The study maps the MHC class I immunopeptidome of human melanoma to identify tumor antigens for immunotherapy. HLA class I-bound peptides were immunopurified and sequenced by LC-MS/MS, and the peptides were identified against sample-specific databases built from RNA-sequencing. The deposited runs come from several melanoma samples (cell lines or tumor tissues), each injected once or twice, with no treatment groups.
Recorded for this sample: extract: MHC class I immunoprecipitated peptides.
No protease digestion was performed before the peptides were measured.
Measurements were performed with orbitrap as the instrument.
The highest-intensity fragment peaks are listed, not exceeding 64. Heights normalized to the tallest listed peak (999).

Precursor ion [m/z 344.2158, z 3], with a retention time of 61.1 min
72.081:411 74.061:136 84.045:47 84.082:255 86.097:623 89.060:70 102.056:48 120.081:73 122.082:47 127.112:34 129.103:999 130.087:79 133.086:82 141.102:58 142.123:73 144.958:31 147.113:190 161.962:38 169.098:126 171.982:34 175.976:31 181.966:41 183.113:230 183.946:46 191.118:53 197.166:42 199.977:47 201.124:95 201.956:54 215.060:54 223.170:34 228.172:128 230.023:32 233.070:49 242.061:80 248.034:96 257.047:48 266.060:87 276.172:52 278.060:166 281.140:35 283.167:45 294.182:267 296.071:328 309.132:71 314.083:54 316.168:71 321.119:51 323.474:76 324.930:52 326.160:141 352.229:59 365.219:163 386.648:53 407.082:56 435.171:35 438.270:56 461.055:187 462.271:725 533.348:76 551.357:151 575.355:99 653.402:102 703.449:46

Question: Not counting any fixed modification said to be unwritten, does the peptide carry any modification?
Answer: The answer is no.

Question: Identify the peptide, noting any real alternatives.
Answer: EVVKLPAFK
Confidence in the match: 99%

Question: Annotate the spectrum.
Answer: 129.10 (y1-H2O); 462.27 (y4); 86.10 (L/I immonium); 72.08 (V immonium); 294.18 (y2); 84.08 (K-NH3 immonium); 183.11 (y3^2+); 147.11 (y1); 365.22 (y3); 551.36 (b5-H2O); 74.06 (y1^2+); 228.17 (internal VK); 169.10 (internal PA); 575.36 (y5); 201.12 (a2); 130.09 (y1-NH3); 120.08 (F immonium); 316.17 (internal PAF); 352.23 (y6^2+); 141.10 (internal PA-CO); 438.27 (b4-H2O); 276.17 (y2-H2O); 102.06 (a1); 84.05 (E-H2O immonium); 703.45 (y6)